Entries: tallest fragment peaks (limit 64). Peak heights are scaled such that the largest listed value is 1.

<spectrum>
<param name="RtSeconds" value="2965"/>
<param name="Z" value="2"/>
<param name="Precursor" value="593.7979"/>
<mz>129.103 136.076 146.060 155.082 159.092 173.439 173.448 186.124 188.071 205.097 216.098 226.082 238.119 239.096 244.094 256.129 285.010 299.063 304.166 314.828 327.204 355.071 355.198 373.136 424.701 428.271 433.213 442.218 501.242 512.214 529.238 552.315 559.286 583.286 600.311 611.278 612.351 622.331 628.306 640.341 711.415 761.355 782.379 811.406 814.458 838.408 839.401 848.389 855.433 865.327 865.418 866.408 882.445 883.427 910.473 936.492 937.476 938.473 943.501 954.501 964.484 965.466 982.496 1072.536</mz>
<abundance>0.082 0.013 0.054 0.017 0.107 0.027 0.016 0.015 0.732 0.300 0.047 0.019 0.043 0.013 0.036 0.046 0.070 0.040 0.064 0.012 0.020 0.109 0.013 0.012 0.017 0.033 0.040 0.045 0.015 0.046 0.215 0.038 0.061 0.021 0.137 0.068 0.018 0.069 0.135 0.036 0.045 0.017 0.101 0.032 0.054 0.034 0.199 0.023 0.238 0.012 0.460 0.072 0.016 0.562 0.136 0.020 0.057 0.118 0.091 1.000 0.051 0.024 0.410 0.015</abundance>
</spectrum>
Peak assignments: [(155.082, "PG internal"), (159.092, "immonium W"), (205.097, "y1"), (216.098, "a2"), (226.082, "b2-H2O"), (238.119, "PGT-H2O internal"), (244.094, "b2"), (256.129, "PGT internal"), (304.166, "y2"), (355.198, "VPGT internal"), (373.136, "b3"), (433.213, "b8-H2O++"), (442.218, "b8++"), (501.242, "a4"), (512.214, "b4-NH3"), (529.238, "b4"), (559.286, "y5"), (600.311, "a5"), (611.278, "b5-NH3"), (628.306, "b5"), (640.341, "y6-H2O"), (782.379, "b7"), (814.458, "y7"), (855.433, "a8"), (865.418, "b8-H2O"), (866.408, "b8-NH3"), (883.427, "b8"), (943.501, "y8"), (954.501, "a9"), (964.484, "b9-H2O"), (965.466, "b9-NH3"), (982.496, "b9"), (1072.536, "y9")]
Best match: NEERVPGTVW
Certainty: 0.99
Lower-ranked matches: none in contention
Mods: none
Formula: C52H79N15O17
Calculated monoisotopic mass: 1185.5778 Da
Mass error: +2.9 ppm
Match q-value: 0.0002
Protein: Disheveled-associated activator of morphogenesis 2 (DAAM2, Q86T65)
Taxon: Homo sapiens
Residues whose order the peaks leave open: P6-G7

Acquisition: The origin of the sample is Homo sapiens. Peptides analyzed as is, no protease digest. Acquisition instrument: Orbitrap Fusion.